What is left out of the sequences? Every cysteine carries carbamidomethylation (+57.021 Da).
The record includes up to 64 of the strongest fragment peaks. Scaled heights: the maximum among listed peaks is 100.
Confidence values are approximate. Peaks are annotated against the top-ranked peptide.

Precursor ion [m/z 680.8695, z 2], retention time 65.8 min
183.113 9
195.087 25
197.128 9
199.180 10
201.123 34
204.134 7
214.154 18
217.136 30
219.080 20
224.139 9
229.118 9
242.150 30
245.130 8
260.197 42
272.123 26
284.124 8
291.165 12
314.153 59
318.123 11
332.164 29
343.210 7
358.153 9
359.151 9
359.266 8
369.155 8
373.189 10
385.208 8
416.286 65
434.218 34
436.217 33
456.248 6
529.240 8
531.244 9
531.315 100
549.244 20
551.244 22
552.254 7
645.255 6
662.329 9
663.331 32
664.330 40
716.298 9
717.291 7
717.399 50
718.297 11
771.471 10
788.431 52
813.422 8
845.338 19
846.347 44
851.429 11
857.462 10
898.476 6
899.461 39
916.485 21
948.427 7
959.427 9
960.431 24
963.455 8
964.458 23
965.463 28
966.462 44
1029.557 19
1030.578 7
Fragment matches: 260.197 y2 +LK; 359.266 y3 +V; 416.286 y4 +G; 531.315 y5 +N[+0.9840]; 717.399 y6 +W; 788.431 y7 +A; 916.485 y8 +Q; 201.123 b2 +LS; 332.164 b3 +M; 899.461 y8-NH3; 183.113 b2-H2O; 314.153 b3-H2O; 272.123 internal N[+0.9840]GV; 373.189 internal MLQ; 385.208 internal N[+0.9840]GVL
Putative IDs:
  LSMLQAWN[+0.9840]GVLK, very high
Mods: deamidation on N8 | Mass error: +1.8 ppm | Explained intensity: 42% | Bond coverage: 9 of 11 | Precursor neutral mass: 1359.724 Da

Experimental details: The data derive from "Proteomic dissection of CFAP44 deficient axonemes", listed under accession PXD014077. The analysed material came from Leishmania mexicana MHOM/GT/2001/U1103. The sample: strain: MHOM/GT/2001/U1103 Cas9 T7; material: flagellar skeletons (axonemes) of promastigotes; genotype: parental (Cas9 T7); extract: detergent- and salt-insoluble flagellar skeleton fraction. Peptides were generated by digestion with trypsin. Instrument = Q Exactive; fragmentation = HCD.